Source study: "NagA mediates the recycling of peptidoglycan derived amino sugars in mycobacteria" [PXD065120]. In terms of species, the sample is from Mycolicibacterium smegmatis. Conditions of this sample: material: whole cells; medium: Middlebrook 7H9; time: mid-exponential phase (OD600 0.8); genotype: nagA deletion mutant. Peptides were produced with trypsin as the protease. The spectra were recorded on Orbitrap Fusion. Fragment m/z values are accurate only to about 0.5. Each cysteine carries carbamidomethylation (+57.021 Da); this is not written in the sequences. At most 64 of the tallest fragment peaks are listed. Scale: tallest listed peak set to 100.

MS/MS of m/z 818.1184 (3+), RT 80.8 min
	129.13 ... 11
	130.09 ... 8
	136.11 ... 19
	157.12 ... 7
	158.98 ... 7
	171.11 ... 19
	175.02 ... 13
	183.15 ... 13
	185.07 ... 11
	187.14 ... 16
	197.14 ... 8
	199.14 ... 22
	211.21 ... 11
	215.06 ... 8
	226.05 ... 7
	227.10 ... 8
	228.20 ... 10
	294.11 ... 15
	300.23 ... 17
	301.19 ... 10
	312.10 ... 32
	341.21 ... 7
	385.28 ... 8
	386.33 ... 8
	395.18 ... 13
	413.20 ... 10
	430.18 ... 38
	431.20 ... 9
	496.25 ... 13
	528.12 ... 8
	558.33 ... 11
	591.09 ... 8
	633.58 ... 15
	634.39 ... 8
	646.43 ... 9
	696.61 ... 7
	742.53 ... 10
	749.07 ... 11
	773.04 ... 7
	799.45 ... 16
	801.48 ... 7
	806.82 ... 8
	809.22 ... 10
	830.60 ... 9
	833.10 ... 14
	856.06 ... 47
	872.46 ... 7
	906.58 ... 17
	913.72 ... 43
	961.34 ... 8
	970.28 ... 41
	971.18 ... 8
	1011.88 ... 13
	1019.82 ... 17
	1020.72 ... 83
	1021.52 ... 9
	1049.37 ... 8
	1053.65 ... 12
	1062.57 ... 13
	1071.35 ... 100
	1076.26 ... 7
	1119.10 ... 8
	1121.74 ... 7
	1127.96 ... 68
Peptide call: TPLTTLDLTRPQATIALTDTPGR
Probability: 0.99
Intensity explained: 63% | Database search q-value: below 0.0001
Peaks accounted for:
175.02  y1+
430.18  y4+
646.43  y6+
830.60  y8+
558.33  y11++
749.07  y14++
799.45  y15++
856.06  y16++
913.72  y17++
970.28  y18++
1020.72  y19++
1071.35  y20++
1127.96  y21++
199.14  b2+
312.10  b3+
413.20  b4+
742.53  b7+
157.12  y1-H2O+
215.06  y2-NH3+
528.12  y5-NH3+
294.11  b3-H2O+
395.18  b4-H2O+
496.25  b5-H2O+
1053.65  b20-H2O++
171.11  a2+
431.20  y4+ M+1